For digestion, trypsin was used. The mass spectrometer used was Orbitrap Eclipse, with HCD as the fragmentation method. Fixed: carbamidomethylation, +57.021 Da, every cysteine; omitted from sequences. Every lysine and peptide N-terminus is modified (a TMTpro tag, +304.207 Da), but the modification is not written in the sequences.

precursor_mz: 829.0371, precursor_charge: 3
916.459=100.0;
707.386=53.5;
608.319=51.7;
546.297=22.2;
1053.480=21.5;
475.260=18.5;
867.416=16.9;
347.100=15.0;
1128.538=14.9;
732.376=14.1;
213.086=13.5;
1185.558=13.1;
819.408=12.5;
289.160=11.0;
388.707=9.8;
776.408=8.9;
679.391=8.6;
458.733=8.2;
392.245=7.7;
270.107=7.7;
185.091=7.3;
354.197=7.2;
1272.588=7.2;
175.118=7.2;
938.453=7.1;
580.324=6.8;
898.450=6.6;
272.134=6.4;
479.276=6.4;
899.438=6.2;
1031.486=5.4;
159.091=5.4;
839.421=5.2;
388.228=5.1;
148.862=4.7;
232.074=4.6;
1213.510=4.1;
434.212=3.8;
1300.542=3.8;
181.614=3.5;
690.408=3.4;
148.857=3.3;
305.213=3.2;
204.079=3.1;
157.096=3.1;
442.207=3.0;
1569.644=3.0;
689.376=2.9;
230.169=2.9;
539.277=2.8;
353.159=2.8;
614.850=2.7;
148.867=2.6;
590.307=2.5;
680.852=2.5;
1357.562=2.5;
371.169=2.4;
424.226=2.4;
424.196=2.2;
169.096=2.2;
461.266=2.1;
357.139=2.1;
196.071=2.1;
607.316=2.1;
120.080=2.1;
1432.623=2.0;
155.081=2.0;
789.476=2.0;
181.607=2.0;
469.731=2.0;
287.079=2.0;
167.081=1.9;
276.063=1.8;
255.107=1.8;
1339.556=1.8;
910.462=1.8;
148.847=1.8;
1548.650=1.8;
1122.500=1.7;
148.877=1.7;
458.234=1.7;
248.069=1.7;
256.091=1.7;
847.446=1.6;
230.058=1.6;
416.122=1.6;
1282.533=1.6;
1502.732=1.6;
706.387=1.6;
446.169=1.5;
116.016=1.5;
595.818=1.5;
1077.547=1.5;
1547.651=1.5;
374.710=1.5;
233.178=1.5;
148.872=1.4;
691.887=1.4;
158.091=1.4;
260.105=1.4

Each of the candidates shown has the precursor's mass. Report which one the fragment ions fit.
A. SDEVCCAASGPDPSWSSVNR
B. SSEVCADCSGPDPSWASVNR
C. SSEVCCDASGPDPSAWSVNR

B = SSEVCADCSGPDPSWASVNR.

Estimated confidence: 0.99
Marked peaks: 175.12 y1, 289.16 y2, 388.23 y3, 475.26 y4, 546.30 y5, 732.38 y6, 819.41 y7, 916.46 y8, 458.73 y8++, 1031.49 y9, 1128.54 y10, 1185.56 y11, 1272.59 y12, 1432.62 y13, 1547.65 y14, 392.25 b1, 479.28 b2, 608.32 b3, 707.39 b4, 867.42 b5, 938.45 b6, 1053.48 b7, 1213.51 b8, 1300.54 b9, 1357.56 b10, 1569.64 b12, 158.09 y1-NH3, 272.13 y2-NH3, 458.23 y4-NH3, 898.45 y8-H2O, 899.44 y8-NH3, 461.27 b2-H2O, 590.31 b3-H2O, 689.38 b4-H2O, 1282.53 b9-H2O, 1339.56 b10-H2O, 580.32 a3, 679.39 a4, 839.42 a5, 910.46 a6, 155.08 internal GP, 157.10 internal PS-CO, 167.08 internal PS-H2O, 185.09 internal PS, 204.08 internal CA-CO, 213.09 internal PD, 230.06 internal CS-H2O, 232.07 internal CA, 248.07 internal CS, 260.11 internal VC, 270.11 internal GPD, 276.06 internal DC, 347.10 internal CAD, 353.16 internal PSW-H2O, 357.14 internal SGPD, 371.17 internal PSW, 442.21 internal PSWA, 446.17 internal VCAD, 159.09 W immonium, 305.21 cleaved tag, 1548.65 y14 M+1